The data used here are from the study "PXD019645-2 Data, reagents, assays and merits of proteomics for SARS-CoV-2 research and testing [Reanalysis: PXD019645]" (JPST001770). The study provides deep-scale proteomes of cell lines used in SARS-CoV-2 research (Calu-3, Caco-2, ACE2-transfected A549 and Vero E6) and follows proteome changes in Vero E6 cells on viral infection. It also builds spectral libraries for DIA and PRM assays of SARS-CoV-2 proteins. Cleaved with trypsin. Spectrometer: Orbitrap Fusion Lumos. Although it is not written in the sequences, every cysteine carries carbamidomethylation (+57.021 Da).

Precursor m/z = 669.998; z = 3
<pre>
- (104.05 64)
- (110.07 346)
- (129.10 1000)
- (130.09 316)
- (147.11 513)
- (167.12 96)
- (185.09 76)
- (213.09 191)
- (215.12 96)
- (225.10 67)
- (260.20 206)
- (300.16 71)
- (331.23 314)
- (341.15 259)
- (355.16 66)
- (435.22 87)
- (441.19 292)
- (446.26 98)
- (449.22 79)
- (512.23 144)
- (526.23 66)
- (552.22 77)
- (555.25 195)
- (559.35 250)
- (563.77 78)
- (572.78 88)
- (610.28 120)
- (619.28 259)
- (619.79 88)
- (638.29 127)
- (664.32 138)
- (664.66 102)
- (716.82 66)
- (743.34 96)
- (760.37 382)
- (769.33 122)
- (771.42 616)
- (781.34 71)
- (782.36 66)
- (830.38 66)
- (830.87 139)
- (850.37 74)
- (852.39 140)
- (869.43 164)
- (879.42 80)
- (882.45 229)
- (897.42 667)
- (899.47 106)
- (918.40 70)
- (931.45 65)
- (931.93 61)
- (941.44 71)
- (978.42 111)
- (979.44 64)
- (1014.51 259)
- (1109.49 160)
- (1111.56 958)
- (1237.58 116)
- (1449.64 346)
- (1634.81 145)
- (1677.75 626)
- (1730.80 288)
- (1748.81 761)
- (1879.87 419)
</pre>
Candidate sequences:
#1 KMNGTLDHPDQPDLDAIK - confident
Modifications: none
Calculated mass: 2006.9731 Da
Share of listed intensity explained: 87%
Cleavages seen: 12 of 17
Precursor neutral mass: 2006.972 Da
Stretches of unproven order: M2-N3, G4-D7, P12-D13
Identified fragments:
  147.11 y1+
  260.20 y2+
  331.23 y3+
  446.26 y4+
  559.35 y5+
  771.42 y7+
  899.47 y8+
  1014.51 y9+
  1111.56 y10+
  1634.81 y15+
  1879.87 y17+
  760.37 b7+
  897.42 b8+
  449.22 b8++
  1109.49 b10+
  555.25 b10++
  1237.58 b11+
  619.28 b11++
  1449.64 b13+
  1677.75 b15+
  1748.81 b16+
  931.45 b17++
  129.10 y1-H2O+
  130.09 y1-NH3+
  215.12 y4-NH3++
  882.45 y8-NH3+
  931.93 y17-NH3++
  743.34 b7-NH3+
  879.42 b8-H2O+
  610.28 b11-H2O++
  716.82 b13-NH3++
  830.38 b15-H2O++
  830.87 b15-NH3++
  1730.80 b16-H2O+
  869.43 a8+
  664.32 prec-NH3+++
  185.09 internal PD-CO
  213.09 internal PD
  300.16 internal LDA
  341.15 internal PDQ
  441.19 internal PDLD
  512.23 internal PDLDA
  104.05 imm M
  110.07 imm H